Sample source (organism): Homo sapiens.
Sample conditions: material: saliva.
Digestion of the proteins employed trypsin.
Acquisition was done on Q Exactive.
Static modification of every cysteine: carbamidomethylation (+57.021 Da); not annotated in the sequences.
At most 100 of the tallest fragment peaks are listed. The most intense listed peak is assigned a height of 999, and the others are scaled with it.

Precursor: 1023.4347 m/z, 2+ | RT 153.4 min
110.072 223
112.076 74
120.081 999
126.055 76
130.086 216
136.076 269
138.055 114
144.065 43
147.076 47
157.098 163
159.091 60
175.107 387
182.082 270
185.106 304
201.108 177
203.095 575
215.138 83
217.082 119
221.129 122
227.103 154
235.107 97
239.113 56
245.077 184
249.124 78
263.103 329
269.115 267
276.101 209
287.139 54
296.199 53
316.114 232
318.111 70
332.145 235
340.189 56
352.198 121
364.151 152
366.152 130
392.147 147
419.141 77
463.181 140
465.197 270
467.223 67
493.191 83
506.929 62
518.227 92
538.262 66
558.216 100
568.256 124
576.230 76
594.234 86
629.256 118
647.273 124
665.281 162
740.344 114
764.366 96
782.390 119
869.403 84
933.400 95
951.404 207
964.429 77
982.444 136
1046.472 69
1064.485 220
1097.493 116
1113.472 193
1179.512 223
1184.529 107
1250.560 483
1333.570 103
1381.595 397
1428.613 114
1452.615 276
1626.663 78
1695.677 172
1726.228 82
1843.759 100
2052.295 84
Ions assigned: 182.08 (y1) | 269.12 (y2) | 951.40 (y8) | 1064.49 (y9) | 1179.51 (y10) | 1250.56 (y11) | 1381.60 (y12) | 1452.62 (y13) | 1843.76 (y16) | 465.20 (b4) | 594.23 (b5) | 665.28 (b6) | 1333.57 (b12) | 933.40 (y8-18) | 1046.47 (y9-18) | 576.23 (b5-18) | 647.27 (b6-18) | 175.11 (a2) | 215.14 (internal TL) | 217.08 (internal SE) | 221.13 (internal TF-28) | 235.11 (internal FD-28) | 239.11 (internal HT) | 245.08 (internal DE) | 249.12 (internal TF) | 263.10 (internal FD) | 316.11 (internal DEA) | 318.11 (internal MAD) | 352.20 (internal LHT) | 364.15 (internal TFD) | 392.15 (internal FDE) | 419.14 (internal SEDS) | 463.18 (internal FDEA) | 467.22 (internal DLHT) | 493.19 (internal TFDE) | 110.07 (H immonium) | 120.08 (F immonium) | 136.08 (Y immonium)
Putative peptide: TTFDEAMADLHTLSEDSY
Estimated confidence: 99%
Not ruled out: none found
Chemical formula: C87H128N20O35S; Theoretical neutral mass: 2044.8572 Da; Error: -1.1 ppm; Intensity explained: 61%; Bonds covered: 11 of 17; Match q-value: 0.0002; Protein: 14-3-3 protein sigma (SFN, P31947); Protein positions: 196-213; Measured neutral mass: 2044.855 Da; Order not shown by the fragments: F3-D4, H11-T12, L13-D16